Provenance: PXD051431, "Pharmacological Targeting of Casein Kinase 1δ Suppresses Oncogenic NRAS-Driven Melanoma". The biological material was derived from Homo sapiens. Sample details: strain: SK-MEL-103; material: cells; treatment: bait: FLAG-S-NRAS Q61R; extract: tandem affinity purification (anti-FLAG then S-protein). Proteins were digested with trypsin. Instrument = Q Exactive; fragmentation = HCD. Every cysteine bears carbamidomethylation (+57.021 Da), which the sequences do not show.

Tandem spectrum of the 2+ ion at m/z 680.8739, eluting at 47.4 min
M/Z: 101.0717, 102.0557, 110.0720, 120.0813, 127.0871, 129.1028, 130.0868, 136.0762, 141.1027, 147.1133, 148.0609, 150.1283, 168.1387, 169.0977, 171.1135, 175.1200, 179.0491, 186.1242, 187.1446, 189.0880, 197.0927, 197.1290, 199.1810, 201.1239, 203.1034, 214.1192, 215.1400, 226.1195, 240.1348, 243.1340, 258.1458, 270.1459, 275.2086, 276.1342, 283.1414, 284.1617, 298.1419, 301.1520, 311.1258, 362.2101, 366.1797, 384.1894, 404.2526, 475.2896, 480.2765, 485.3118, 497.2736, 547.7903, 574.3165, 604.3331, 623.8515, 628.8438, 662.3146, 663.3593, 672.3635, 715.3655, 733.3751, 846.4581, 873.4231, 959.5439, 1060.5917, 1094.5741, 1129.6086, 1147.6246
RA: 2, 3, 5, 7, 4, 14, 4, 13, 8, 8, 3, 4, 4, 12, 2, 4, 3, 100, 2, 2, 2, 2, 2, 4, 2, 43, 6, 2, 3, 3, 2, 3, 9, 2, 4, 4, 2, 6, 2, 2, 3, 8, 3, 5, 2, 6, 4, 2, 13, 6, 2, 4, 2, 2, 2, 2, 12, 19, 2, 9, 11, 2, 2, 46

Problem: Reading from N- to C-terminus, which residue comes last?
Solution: Residue: lysine (K).

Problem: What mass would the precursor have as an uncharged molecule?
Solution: The neutral mass is 1359.733 Da, from (m/z − 1.00728) × 2.

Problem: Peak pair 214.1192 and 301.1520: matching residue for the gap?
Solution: The two peaks differ by 87.0328; this matches serine (S), residue mass 87.0320.

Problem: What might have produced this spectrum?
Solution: NVSTLLEEAEKK, 0.99

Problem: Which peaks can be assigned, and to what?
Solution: 186.1242 = a2; 1147.6246 = y10; 214.1192 = b2; 846.4581 = y7; 129.1028 = y1-H2O; 574.3165 = y10++; 733.3751 = y6; 1060.5917 = y9; 959.5439 = y8; 275.2086 = y2; 147.1133 = y1; 384.1894 = b4-H2O; 604.3331 = y5; 215.1400 = int TL; 301.1520 = b3; 475.2896 = y4; 497.2736 = b5-H2O; 283.1414 = b3-H2O; 130.0868 = y1-NH3; 102.0557 = imm(E); 404.2526 = y3; 240.1348 = int EK-H2O; 243.1340 = int LE; 1129.6086 = y10-H2O; 623.8515 = y11++; 672.3635 = precursor-NH3++; 197.0927 = b2-NH3; 197.1290 = int TL-H2O; 258.1458 = int EK; 187.1446 = int TL-CO; 480.2765 = y8++; 715.3655 = y6-H2O; 189.0880 = int ST